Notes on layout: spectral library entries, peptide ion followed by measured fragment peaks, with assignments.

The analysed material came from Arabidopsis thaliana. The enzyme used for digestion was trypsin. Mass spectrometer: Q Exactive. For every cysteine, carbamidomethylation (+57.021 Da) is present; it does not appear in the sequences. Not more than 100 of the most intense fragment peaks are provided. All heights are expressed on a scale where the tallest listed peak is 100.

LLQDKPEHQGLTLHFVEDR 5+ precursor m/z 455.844
[364.171, 4]
[401.700, 34] = y6^2+
[419.189, 20] = y3
[429.246, 35]
[440.216, 9]
[448.785, 18]
[451.256, 8]
[500.267, 7]
[505.315, 13]
[508.276, 64]
[513.251, 4] = internal HFVE
[518.260, 48] = y4
[532.520, 10]
[537.024, 11]
[541.277, 24]
[550.261, 10]
[555.321, 5]
[559.950, 36] = y14^3+
[568.383, 24]
[579.332, 47]
[593.816, 30] = y10^2+
[602.645, 15] = y15^3+
[606.804, 12]
[615.313, 20]
[625.365, 7]
[640.995, 27] = y16^3+
[645.327, 5]
[649.342, 23] = y11-NH3^2+
[657.850, 12] = y11^2+
[665.328, 100] = y5
[673.352, 28]
[678.009, 47]
[682.387, 19]
[684.335, 11]
[714.384, 11]
[718.320, 8]
[726.374, 22] = y12^2+
[738.490, 8]
[785.452, 18]
[802.388, 43] = y6
[839.427, 46] = y14^2+
[915.476, 11] = y7
[1016.515, 11] = y8
[1186.622, 15] = y10
ID confidence: 99%

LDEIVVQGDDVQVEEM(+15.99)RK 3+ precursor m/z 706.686
[358.163, 76] = b3
[443.260, 11]
[457.228, 20] = internal DEIV
[471.249, 19] = b4
[487.217, 7]
[498.185, 5]
[515.213, 10]
[517.769, 7] = y8^2+
[542.320, 4]
[575.278, 12] = y9^2+
[579.295, 11] = y4
[592.297, 17]
[599.249, 6]
[614.284, 9]
[620.277, 4]
[629.302, 12]
[632.796, 3] = y10^2+
[644.349, 12]
[652.790, 4] = y11-NH3^2+
[661.308, 48] = y11^2+
[672.398, 3]
[684.331, 27]
[693.338, 15] = y12-CH4SO^2+
[716.826, 65] = y12-NH3^2+
[725.341, 68] = y12^2+
[738.425, 7]
[742.878, 19] = y13-CH4SO^2+
[743.392, 27]
[757.356, 7]
[766.356, 7] = y13-NH3^2+
[774.864, 93] = y13^2+
[792.406, 22] = y14-CH4SO^2+
[807.407, 31] = y6
[815.897, 7] = y14-NH3^2+
[817.389, 4]
[824.409, 100] = y14^2+
[841.396, 6]
[845.452, 4]
[853.426, 6]
[869.389, 9]
[871.471, 21] = y7-CH4SO
[880.953, 22] = y15^2+
[885.498, 11]
[917.439, 9] = y7-H2O
[921.437, 6]
[935.467, 36] = y7
[945.469, 15] = y16^2+
[956.532, 6]
[970.519, 8]
[1002.979, 15] = y17^2+
[1020.461, 5]
[1034.533, 23] = y8
[1085.569, 7] = y9-CH4SO
[1149.553, 20] = y9
[1170.491, 32]
[1257.613, 51] = y11-CH4SO
[1264.586, 17] = y10
[1321.606, 86] = y11
[1385.671, 17] = y12-CH4SO
[1432.647, 16] = y12-NH3
[1449.670, 36] = y12
ID confidence: 99%

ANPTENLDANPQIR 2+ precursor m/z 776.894
[442.207, 13]
[513.314, 37] = y4
[528.739, 16]
[560.701, 30]
[610.279, 16]
[627.360, 21] = y5
[684.352, 69] = y12^2+
[698.395, 30] = y6
[720.272, 18]
[813.422, 100] = y7
[926.522, 25] = y8
[1040.547, 92] = y9
[1092.994, 24]
[1118.869, 24]
[1169.594, 81] = y10
[1270.650, 55] = y11
[1367.697, 31] = y12
ID confidence: 99%